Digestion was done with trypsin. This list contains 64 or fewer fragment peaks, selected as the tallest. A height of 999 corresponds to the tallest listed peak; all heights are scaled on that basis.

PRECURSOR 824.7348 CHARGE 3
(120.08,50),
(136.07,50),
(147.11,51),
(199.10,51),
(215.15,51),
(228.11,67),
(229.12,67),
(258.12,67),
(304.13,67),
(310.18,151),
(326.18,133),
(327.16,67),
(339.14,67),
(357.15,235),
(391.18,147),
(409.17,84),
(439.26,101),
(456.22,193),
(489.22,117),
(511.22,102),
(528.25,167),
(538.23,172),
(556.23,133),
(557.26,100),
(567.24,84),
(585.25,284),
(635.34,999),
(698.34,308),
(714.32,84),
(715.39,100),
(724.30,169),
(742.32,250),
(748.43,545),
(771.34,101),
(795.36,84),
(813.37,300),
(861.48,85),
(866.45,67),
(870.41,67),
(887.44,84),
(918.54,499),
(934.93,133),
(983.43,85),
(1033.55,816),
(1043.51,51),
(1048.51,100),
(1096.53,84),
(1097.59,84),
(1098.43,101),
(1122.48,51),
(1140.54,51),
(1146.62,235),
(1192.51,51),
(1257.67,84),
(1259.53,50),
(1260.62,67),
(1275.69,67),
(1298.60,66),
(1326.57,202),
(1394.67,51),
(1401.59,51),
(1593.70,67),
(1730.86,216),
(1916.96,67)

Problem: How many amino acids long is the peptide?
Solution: 22 residues long.

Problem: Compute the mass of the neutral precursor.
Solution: 2471.183 Da; that is (m/z − 1.00728) times 3.

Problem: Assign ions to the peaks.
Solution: 635.34 -> y5 | 1033.55 -> y9 | 748.43 -> y6 | 918.54 -> y8 | 585.25 -> internal-PGSDVE | 742.32 -> b6 | 1730.86 -> y16 | 1326.57 -> b12 | 538.23 -> b5-H2O | 724.30 -> b6-H2O | 310.18 -> y2 | 556.23 -> b5 | 439.26 -> internal-ILPD | 983.43 -> b9 | 409.17 -> b4 | 714.32 -> a6 | 1257.67 -> y11-H2O | 229.12 -> internal-VE | 1593.70 -> b15-H2O | 1916.96 -> y17 | 1275.69 -> y11 | 120.08 -> F immonium

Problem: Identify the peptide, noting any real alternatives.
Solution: SGTYFWPGSDVEIDGILPDIYK
Reliability: 0.99

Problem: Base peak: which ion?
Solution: Peak at m/z 635.34, assigned y5: the last 5 residues (PDIYK), charge 1+.

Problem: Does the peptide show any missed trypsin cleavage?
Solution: Missed cleavages: none.

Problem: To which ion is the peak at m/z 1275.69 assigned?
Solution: The peak at m/z 1275.69 is assigned to y11, which represents the last 11 residues (EIDGILPDIYK), charge 1+.

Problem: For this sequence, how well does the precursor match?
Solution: That is an error of -2.9 ppm, since the calculated m/z is 824.7372.